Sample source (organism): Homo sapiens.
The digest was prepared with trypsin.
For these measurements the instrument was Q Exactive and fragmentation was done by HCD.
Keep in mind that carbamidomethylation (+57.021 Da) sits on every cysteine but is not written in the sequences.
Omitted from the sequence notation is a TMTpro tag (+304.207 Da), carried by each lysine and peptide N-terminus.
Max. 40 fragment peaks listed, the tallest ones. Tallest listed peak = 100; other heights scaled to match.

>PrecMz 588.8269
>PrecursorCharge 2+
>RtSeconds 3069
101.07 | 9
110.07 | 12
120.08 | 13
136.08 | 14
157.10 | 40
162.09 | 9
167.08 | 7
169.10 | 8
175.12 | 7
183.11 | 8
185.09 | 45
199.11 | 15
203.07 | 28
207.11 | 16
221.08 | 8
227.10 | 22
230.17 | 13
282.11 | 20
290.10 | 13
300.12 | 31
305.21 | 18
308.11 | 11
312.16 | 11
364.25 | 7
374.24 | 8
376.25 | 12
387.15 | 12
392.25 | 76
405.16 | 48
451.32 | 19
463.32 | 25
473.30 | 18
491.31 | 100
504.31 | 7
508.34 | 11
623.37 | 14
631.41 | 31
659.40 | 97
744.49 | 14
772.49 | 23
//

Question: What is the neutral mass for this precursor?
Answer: (m/z − 1.00728) × 2 = 1175.639 Da.

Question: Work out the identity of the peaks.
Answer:
y2 +DS 221.08
y3 +S 308.11
y4 +P 405.16
b1 +S 392.25
b2 +V 491.31
b4 +PA 659.40
b5 +L 772.49
y2-18 203.07
y3-18 290.10
y4-18 387.15
b2-18 473.30
a1 364.25
a2 463.32
a4 631.41
a5 744.49
int. PS-28 157.10
int. PS-18 167.08
int. PA 169.10
int. PS 185.09
int. PSD-18 282.11
int. PSD 300.12
intact tag 305.21

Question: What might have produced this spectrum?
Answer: SVPALPSDS
Match confidence: 99%

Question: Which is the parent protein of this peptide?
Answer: Aminoacylase-1 (ACY1, Q03154), residues 400 to 408.

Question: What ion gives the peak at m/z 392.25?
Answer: It is b1 at m/z 392.25: the first residue (S), charge 1+.

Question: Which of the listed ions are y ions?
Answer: y2, y3 and y4.